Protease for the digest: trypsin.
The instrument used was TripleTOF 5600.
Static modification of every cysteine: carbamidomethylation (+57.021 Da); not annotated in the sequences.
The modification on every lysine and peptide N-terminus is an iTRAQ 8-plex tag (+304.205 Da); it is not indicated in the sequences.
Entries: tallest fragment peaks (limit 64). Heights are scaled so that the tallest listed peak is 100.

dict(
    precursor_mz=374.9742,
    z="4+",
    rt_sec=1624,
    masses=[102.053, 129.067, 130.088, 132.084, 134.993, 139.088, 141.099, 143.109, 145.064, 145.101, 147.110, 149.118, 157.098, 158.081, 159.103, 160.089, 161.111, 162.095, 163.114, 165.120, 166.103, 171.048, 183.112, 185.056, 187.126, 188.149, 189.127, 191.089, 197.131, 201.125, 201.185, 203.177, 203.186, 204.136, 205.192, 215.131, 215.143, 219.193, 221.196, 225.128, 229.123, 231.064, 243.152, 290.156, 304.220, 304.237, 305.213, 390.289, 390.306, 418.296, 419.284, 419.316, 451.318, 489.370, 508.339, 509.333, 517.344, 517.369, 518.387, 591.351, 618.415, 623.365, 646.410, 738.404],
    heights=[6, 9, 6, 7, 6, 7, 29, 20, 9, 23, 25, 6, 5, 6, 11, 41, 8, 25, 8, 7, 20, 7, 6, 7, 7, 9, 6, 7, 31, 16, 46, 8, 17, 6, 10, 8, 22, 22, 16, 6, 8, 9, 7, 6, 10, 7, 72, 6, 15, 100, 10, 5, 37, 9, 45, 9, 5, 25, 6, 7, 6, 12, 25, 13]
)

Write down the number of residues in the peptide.
It has 7 residues.

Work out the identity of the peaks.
{"451.32": "y1", "508.34": "y2", "623.37": "y3", "418.30": "b1", "390.31": "a1", "305.21": "cleaved tag"}

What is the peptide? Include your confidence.
#1 IYHRDGK - fairly confident
#2 ITFHWGK - doubtful
The fragments do not clearly separate these candidates.